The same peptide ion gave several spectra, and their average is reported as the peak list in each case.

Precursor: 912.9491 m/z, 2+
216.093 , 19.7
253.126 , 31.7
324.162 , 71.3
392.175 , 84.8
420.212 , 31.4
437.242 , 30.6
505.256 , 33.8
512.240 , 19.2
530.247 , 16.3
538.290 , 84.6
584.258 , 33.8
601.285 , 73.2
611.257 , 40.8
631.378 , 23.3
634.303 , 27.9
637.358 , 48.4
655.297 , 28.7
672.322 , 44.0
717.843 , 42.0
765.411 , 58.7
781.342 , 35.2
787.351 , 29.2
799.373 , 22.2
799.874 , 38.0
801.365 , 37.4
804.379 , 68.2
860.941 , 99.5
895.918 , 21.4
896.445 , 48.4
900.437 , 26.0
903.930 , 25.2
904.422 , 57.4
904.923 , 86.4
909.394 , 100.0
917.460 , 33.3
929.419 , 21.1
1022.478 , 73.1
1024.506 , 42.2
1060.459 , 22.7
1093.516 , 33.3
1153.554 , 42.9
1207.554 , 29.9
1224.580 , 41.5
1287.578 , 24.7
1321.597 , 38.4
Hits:
1. SQLSNAAEQMQVTLAPH, 0.99
PTMs: none
Matched intensity: 54%
Bond coverage: 12 of 16
Order taken from the database: S1-Q2, L3-N5, P16-H17
Peaks accounted for:
216.093: b2
253.126: y2
324.162: y3
437.242: y4
512.240: b5-H2O
530.247: b5
538.290: y5
584.258: b6-NH3
601.285: b6
637.358: y6
655.297: b7-NH3
672.322: b7
765.411: y7
801.365: b8
896.445: y8
903.930: p-H2O^2
904.422: p-NH3^2
904.923: p-NH3^2 iso1
929.419: b9
1024.506: y9
1060.459: b10
1153.554: y10
1207.554: y11-NH3
1224.580: y11
1287.578: b12

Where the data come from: Material from Zea mays was analysed. Fragment ions were generated by CID.